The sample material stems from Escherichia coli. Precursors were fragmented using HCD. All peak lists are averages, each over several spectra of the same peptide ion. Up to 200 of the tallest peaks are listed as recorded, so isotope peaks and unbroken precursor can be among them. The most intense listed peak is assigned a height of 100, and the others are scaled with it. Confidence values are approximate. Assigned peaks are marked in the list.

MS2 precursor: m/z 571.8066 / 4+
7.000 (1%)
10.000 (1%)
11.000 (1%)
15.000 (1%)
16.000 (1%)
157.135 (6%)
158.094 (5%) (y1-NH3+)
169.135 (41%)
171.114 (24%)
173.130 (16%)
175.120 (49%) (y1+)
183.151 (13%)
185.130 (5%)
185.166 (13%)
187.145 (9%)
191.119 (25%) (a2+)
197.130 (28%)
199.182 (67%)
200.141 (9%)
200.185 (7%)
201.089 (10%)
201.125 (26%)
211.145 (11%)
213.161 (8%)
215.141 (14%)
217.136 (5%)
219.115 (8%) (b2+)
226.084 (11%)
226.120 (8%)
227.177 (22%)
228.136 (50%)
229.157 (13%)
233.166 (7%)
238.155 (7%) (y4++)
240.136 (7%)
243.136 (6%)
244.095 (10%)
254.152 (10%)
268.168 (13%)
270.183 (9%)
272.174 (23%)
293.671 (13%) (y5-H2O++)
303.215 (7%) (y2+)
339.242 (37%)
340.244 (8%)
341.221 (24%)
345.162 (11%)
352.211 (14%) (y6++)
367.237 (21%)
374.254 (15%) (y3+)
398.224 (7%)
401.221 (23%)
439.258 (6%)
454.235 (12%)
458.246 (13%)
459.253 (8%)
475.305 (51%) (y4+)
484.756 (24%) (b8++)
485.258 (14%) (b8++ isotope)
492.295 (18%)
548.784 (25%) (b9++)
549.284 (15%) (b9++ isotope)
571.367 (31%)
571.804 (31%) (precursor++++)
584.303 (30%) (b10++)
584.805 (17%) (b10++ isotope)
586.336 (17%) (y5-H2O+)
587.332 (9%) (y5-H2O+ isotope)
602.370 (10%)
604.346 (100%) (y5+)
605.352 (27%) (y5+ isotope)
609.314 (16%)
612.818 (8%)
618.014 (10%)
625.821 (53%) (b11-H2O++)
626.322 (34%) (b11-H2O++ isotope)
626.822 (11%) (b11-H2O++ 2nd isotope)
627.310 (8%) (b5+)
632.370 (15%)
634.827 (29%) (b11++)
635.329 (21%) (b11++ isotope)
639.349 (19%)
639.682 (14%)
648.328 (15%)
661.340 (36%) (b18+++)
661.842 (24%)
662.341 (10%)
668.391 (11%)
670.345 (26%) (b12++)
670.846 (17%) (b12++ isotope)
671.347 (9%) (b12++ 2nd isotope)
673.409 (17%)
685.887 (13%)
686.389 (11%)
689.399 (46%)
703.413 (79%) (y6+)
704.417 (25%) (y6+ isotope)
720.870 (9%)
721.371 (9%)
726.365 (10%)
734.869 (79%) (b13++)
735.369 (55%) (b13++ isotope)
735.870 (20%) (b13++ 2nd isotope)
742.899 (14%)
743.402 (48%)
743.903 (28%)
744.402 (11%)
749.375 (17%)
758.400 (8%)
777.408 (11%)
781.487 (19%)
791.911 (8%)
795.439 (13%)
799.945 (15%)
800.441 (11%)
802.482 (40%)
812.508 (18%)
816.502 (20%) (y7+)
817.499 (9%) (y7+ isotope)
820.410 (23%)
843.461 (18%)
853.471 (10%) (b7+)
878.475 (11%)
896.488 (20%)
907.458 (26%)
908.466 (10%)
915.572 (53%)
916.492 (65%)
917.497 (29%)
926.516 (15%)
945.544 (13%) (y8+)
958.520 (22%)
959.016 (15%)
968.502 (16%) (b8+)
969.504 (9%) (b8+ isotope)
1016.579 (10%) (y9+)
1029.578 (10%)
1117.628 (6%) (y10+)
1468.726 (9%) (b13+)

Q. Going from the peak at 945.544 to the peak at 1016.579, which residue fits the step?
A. Spacing 71.035 -> alanine (A), residue mass 71.037.

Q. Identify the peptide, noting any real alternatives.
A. AFDHRLIDQATAEIVETAKR, 99%

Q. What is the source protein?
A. Small ribosomal subunit protein uS10 (rpsJ, P0A7R5), residues 12 to 31.

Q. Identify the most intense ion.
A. m/z 604.346 is y5+: the last 5 residues (ETAKR), charge 1+.

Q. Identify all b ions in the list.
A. b2, b5, b7, b8, b9, b10, b11, b12, b13 and b18.